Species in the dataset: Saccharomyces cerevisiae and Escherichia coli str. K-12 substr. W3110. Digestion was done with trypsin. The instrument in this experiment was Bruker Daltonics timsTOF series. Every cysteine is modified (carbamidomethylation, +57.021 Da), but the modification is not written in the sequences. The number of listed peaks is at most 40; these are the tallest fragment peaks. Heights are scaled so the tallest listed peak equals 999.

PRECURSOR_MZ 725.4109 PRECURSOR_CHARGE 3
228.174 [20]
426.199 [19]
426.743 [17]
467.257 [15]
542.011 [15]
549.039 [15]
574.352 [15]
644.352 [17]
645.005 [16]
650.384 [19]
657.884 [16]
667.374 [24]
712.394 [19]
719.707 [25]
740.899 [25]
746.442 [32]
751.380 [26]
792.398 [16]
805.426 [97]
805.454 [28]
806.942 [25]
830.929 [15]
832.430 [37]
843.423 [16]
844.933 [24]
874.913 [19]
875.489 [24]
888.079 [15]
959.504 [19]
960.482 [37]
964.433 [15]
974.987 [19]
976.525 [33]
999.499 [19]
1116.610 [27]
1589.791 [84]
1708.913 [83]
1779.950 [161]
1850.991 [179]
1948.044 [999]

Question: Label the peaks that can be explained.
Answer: 574.352: y6, 746.442: y8 +TA, 875.489: y9 +E, 1116.610: y11 +QI, 712.394: y14++ +GLH, 740.899: y15++ +G, 805.426: y16++ +E, 1708.913: y17 +V, 1779.950: y18 +A, 1850.991: y19 +A, 1948.044: y20 +P

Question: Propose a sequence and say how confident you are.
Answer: LIPAAVEGGLHQIETASGAVLK (confidence 0.99)

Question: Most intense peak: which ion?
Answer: The peak at m/z 1948.044 is y20: the last 20 residues (PAAVEGGLHQIETASGAVLK), charge 1+.

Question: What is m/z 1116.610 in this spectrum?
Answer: You are looking at y11 at m/z 1116.610, which corresponds to the last 11 residues (QIETASGAVLK), charge 1+.

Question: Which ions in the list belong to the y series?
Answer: y6, y8, y9, y11, y14, y15, y16, y17, y18, y19 and y20.

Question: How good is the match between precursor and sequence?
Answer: The computed m/z is 725.4108; the error is therefore +0.1 ppm.